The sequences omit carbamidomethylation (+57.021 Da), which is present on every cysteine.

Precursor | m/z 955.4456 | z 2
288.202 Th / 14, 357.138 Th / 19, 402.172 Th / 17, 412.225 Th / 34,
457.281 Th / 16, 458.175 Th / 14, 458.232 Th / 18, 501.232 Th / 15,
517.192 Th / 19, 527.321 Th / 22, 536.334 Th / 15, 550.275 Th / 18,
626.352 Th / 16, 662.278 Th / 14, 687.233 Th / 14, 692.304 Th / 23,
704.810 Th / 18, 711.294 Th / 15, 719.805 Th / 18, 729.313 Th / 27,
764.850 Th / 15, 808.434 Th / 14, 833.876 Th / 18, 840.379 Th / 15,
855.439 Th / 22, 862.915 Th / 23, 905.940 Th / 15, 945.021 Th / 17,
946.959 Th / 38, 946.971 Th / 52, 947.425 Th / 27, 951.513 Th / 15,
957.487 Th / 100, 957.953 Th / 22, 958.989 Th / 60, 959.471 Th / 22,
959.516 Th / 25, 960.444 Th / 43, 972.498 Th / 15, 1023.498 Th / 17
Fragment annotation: 288.202 [y2 +LR] | 840.379 [b8-H2O]
Match: GMEGLQEINQM[Oxidation]M[Oxidation]IDLR (40%); else GM[Oxidation]EGLQEINQM[Oxidation]MIDLR (10%); else GM[Oxidation]EGLQEINQMM[Oxidation]IDLR (5%)

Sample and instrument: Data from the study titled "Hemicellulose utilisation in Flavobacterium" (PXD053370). Species sampled: Flavobacterium sp. F52. The digest was prepared with trypsin. Spectra were acquired on Orbitrap Fusion.